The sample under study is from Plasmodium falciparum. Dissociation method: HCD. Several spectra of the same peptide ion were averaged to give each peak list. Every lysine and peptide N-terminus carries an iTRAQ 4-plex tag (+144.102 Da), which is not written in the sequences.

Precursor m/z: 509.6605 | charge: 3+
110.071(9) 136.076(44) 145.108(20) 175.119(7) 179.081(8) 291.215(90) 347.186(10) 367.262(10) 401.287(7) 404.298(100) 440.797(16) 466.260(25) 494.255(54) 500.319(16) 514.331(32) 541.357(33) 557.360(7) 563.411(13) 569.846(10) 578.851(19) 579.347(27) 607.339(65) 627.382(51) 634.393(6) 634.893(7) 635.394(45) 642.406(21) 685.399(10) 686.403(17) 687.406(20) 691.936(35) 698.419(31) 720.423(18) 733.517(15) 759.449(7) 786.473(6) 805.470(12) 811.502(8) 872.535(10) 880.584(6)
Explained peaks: 291.22 [y1], 563.41 [y2], 733.52 [y4], 367.26 [y4^2], 880.58 [y5], 440.80 [y5^2], 514.33 [y6^2], 578.85 [y7^2], 635.39 [y8^2], 500.32 [b3], 569.85 [y7-18^2], 145.11 [intact tag], 579.35 [y7^2 M+1]
First choice: ILEFFGLKK
Chance of being right: 99%
Theoretical neutral mass: 1525.9598 Da
Explained intensity: 34%
Cleavages seen: 7 of 8
Order not fixed by the main ion series: G6-L7